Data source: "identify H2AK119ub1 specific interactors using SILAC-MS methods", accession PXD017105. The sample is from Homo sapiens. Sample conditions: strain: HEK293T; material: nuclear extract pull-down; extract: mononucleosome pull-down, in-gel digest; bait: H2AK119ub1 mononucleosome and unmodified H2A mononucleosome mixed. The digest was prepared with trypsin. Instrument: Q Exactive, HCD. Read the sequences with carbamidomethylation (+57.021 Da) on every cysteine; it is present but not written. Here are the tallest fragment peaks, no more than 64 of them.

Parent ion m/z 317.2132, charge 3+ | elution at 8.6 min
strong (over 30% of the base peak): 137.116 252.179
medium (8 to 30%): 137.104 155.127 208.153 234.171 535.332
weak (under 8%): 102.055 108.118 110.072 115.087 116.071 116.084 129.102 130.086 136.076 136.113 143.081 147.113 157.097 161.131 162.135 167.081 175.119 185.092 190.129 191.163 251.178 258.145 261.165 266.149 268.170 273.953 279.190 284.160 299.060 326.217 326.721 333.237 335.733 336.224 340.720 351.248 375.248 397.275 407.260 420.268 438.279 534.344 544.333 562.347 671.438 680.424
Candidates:
1) K[+8.0142]AAK[+8.0142]PSVPK[+8.0142] [almost certain, 99%]
Mods: a heavy SILAC label on K1, a heavy SILAC label on K4 and a heavy SILAC label on K9 | Molecular formula: C24[13C]18H76N6[15N]6O11 | Mass error: -0.5 ppm | Matched intensity: 67% | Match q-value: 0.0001 | Organism: Homo sapiens
Identified fragments: [(155.13, "y1"), (252.18, "y2"), (351.25, "y3"), (438.28, "y4"), (535.33, "y5"), (268.17, "y5 2+"), (671.44, "y6"), (336.22, "y6 2+"), (407.26, "y8 2+"), (208.15, "b2"), (279.19, "b3"), (137.12, "y1-H2O"), (234.17, "y2-H2O"), (333.24, "y3-H2O"), (420.27, "y4-H2O"), (340.72, "b7-H2O 2+"), (266.15, "internal PSV-H2O"), (284.16, "internal PSV")]